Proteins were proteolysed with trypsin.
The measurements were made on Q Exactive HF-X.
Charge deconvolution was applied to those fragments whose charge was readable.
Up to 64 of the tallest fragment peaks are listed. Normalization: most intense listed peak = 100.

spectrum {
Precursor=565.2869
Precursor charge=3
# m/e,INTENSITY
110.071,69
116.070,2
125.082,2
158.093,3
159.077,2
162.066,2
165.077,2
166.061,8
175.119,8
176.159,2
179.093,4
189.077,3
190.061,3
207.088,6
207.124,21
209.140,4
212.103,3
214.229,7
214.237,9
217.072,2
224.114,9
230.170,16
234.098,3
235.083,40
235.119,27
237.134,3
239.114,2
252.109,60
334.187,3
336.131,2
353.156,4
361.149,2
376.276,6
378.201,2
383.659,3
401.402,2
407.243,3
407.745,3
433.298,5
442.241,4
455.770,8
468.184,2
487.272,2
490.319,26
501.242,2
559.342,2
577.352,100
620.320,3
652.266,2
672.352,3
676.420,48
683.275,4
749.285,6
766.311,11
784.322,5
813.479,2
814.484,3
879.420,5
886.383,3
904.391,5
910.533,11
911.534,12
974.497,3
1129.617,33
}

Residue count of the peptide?
Length: 15 residues.

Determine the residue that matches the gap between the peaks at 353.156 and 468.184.
A residue mass of 115.027, that of aspartate (D), matches the observed gap of 115.028.

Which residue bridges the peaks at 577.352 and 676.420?
The observed gap, 99.068, agrees with the residue mass of valine (V), 99.068.

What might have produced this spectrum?
NHTDSAGTPHVSGGK(+229.16) (confidence 99%)

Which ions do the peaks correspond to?
376.276  y1 +K(+229.16)
433.298  y2 +G
490.319  y3 +G
577.352  y4 +S
676.420  y5 +V
813.479  y6 +H
407.243  y6^2+
910.533  y7 +P
455.770  y7^2+
252.109  b2 +NH
353.156  b3 +T
468.184  b4 +D
683.275  b7 +SAG
784.322  b8 +T
559.342  y4-H2O
234.098  b2-H2O
235.083  b2-NH3
336.131  b3-NH3
766.311  b8-H2O
383.659  b8-H2O^2+
224.114  a2
159.077  int. SA
207.124  int. PH-CO
209.140  int. HV-CO
235.119  int. PH
237.134  int. HV
239.114  int. HT
334.187  int. PHV
110.071  immonium H
230.170  tag ion
407.745  y6^2+ M+1
911.534  y7 M+1

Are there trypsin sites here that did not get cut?
The peptide contains none.

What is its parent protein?
Sickle tail protein homolog (KIAA1217, Q5T5P2), residues 606 to 620.